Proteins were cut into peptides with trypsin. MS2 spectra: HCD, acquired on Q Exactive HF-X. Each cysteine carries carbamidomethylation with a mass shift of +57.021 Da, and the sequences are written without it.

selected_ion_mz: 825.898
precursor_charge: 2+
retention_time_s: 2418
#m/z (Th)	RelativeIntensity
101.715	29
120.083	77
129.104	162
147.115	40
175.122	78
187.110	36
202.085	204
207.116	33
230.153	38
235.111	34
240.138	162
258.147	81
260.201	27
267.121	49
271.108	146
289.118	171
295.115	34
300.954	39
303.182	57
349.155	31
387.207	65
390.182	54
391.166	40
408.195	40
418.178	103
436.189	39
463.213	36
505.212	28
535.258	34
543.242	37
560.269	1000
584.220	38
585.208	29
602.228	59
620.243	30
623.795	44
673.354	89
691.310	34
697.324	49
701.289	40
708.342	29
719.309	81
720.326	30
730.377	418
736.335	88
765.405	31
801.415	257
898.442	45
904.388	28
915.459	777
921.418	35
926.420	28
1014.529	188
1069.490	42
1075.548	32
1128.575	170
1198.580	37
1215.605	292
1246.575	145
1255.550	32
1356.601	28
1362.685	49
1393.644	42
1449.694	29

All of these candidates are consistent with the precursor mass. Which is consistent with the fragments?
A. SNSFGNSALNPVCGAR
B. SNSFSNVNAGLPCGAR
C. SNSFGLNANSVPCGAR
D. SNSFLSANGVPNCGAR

Which one? B, SNSFSNVNAGLPCGAR.

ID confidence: confident
Fragment assignments:
175.12	y1
303.18	y3
463.21	y4
560.27	y5
673.35	y6
730.38	y7
801.42	y8
915.46	y9
1014.53	y10
1128.58	y11
1215.61	y12
1362.69	y13
202.09	b2
289.12	b3
436.19	b4
736.34	b7
921.42	b9
543.24	y5-17
1198.58	y12-17
271.11	b3-18
418.18	b4-18
505.21	b5-18
620.24	b6-17
719.31	b7-17
904.39	b9-17
408.20	a4
708.34	a7
207.12	int(SF-28)
235.11	int(SF)
349.16	int(NSF)
120.08	Imm-F